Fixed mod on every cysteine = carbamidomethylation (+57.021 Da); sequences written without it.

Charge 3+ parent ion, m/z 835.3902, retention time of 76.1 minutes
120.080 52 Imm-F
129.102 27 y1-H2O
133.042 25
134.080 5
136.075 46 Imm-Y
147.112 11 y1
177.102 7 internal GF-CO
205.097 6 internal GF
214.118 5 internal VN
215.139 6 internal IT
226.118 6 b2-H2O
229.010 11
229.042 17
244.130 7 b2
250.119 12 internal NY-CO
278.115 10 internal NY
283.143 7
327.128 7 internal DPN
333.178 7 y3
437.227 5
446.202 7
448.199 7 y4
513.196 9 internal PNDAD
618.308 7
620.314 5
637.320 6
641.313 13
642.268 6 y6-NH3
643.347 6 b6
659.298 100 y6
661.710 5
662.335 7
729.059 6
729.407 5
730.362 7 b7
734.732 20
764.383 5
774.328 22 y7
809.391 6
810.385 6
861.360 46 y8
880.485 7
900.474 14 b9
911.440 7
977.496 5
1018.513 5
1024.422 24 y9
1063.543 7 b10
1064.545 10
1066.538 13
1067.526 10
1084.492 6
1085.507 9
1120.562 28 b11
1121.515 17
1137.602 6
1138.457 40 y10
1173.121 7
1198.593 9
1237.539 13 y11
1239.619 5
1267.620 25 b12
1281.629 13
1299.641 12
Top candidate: DKITGQSLGYGFVNYSDPNDADK (very strong, 99%)
Monoisotopic mass: 2503.1503 Da; Mass error: -0.6 ppm; Intensity explained: 65%; Cleavages seen: 15 of 22; Protein's organism: Homo sapiens; Measured neutral mass: 2503.149 Da

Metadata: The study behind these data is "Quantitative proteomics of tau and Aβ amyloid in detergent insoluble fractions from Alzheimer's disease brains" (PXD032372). Source species: Homo sapiens. Recorded for this sample: material: frontal cortex; clinical group: Alzheimer's disease. Enzyme used for proteolysis: trypsin. Which instrument and fragmentation? Orbitrap Eclipse and HCD.